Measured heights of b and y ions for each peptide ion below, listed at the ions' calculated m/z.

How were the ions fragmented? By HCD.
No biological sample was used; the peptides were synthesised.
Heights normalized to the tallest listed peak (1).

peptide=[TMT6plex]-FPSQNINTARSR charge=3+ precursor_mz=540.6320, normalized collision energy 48
175.119 : 0.27 (y(1))
245.148 : 0.02 (y(4)^2)
262.151 : 0.16 (y(2))
295.672 : 0.03 (y(5)^2)
352.694 : 0.02 (y(6)^2)
377.239 : 1.00 (b(1))
409.236 : 0.02 (y(7)^2)
466.257 : 0.01 (y(8)^2)
474.291 : 0.06 (b(2))
489.289 : 0.03 (y(4))
530.286 : 0.05 (y(9)^2)
561.323 : 0.25 (b(3))
573.802 : 0.04 (y(10)^2)
590.337 : 0.04 (y(5))
622.329 : 0.07 (y(11)^2)
689.382 : 0.14 (b(4))
704.380 : 0.05 (y(6))
803.425 : 0.10 (b(5))
817.464 : 0.01 (y(7))

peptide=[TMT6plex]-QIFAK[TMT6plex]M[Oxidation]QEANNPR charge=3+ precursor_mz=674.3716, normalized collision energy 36
120.081 : 0.06 (immonium F)
175.119 : 0.29 (y(1))
272.172 : 0.48 (y(2))
358.229 : 1.00 (b(1))
386.215 : 0.08 (y(3))
471.313 : 0.58 (b(2))
500.258 : 0.10 (y(4))
523.842 : 0.60 (b(5)^2)
571.295 : 0.54 (y(5))
597.359 : 0.06 (b(6)^2)
618.381 : 0.35 (b(3))
661.389 : 0.08 (b(7)^2)
666.848 : 0.04 (y(9)^2)
689.418 : 0.29 (b(4))
700.337 : 0.19 (y(6))
702.367 : 0.06 (y(10)^2)
725.910 : 0.10 (b(8)^2)
761.429 : 0.10 (b(9)^2)
775.901 : 0.06 (y(11)^2)
818.450 : 0.12 (b(10)^2)
828.396 : 0.25 (y(7))
832.443 : 0.08 (y(12)^2)
875.472 : 0.12 (b(11)^2)
923.998 : 0.06 (b(12)^2)
975.431 : 0.04 (y(8))
1332.689 : 0.08 (y(9))

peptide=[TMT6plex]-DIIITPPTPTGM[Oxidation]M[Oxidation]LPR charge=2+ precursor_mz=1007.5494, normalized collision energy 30
175.119 : 0.01 (y(1))
272.172 : 0.04 (y(2))
345.197 : 0.27 (b(1))
385.256 : 0.02 (y(3))
458.281 : 0.45 (b(2))
571.365 : 0.70 (b(3))
615.305 : 0.08 (y(11)^2)
684.449 : 0.69 (b(4))
785.497 : 1.00 (b(5))
882.550 : 0.01 (b(6))
1080.650 : 0.03 (b(8))
1132.549 : 0.03 (y(10))
1229.602 : 0.34 (y(11))
1330.649 : 0.10 (y(12))
1443.733 : 0.05 (y(13))
1556.818 : 0.02 (y(14))

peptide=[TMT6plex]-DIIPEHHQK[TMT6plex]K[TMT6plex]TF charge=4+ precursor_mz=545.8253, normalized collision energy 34
166.086 : 0.12 (y(1))
345.197 : 0.51 (b(1))
416.261 : 0.47 (y(6)^3)
458.281 : 0.67 (b(2))
461.947 : 0.47 (y(7)^3)
467.763 : 0.15 (b(6)^2)
491.328 : 0.28 (y(4)^2)
504.961 : 0.05 (y(8)^3)
536.293 : 0.07 (b(7)^2)
537.312 : 0.28 (y(9)^3)
555.358 : 0.80 (y(5)^2)
571.365 : 0.88 (b(3))
600.322 : 0.07 (b(8)^2)
623.887 : 1.00 (y(6)^2)
624.392 : 0.71 (y(3))
692.417 : 0.27 (y(7)^2)
756.938 : 0.07 (y(8)^2)
797.461 : 0.53 (b(5))
805.464 : 0.29 (y(9)^2)
934.520 : 0.21 (b(6))

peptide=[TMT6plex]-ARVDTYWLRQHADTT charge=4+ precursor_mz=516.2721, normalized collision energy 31
120.066 : 0.23 (y(1))
221.113 : 0.11 (y(2))
336.206 : 0.27 (b(4)^2)
464.265 : 0.04 (b(9)^3)
468.261 : 0.04 (b(6)^2)
506.951 : 0.05 (b(10)^3)
552.637 : 0.49 (b(11)^3)
561.301 : 0.04 (b(7)^2)
576.316 : 0.21 (b(12)^3)
614.658 : 1.00 (b(13)^3)
648.341 : 0.18 (b(14)^3)

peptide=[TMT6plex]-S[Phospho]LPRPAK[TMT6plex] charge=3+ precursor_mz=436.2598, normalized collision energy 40
272.686 : 0.22 (y(3)^2)
376.276 : 0.59 (y(1))
382.207 : 0.06 (b(4)^2)
397.169 : 0.14 (b(1))
399.263 : 0.37 (y(5)^2)
447.313 : 0.29 (y(2))
455.805 : 0.16 (y(6)^2)
544.366 : 1.00 (y(3))